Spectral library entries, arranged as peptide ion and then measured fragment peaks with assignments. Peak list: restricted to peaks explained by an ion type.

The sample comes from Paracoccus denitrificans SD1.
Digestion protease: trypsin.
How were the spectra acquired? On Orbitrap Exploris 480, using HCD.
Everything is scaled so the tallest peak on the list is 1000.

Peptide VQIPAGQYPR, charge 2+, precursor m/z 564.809
moz: 84.045; h: 36; assignment: imm Q-NH3
moz: 86.097; h: 164; assignment: imm L/I
moz: 101.071; h: 17; assignment: imm Q
moz: 112.087; h: 15; assignment: imm R-NH3
moz: 136.076; h: 93; assignment: imm Y
moz: 141.102; h: 18; assignment: internal PA-CO
moz: 158.093; h: 11; assignment: y(1)-NH3
moz: 169.097; h: 37; assignment: internal PA
moz: 175.119; h: 103; assignment: y(1)
moz: 183.149; h: 12; assignment: internal IP-CO
moz: 200.140; h: 73; assignment: a(2)
moz: 211.107; h: 156; assignment: b(2)-NH3
moz: 211.142; h: 12; assignment: internal IP
moz: 214.155; h: 13; assignment: internal QI-CO
moz: 228.134; h: 1000; assignment: b(2)
moz: 242.149; h: 17; assignment: internal QI
moz: 255.144; h: 11; assignment: y(2)-NH3
moz: 272.173; h: 34; assignment: y(2)
moz: 341.218; h: 66; assignment: b(3)
moz: 354.177; h: 11; assignment: internal PAGQ
moz: 394.706; h: 169; assignment: y(7)++
moz: 451.247; h: 36; assignment: y(8)++
moz: 620.315; h: 40; assignment: y(5)
moz: 691.352; h: 68; assignment: y(6)
moz: 788.404; h: 972; assignment: y(7)
moz: 901.488; h: 227; assignment: y(8)
Certainty: high, 99%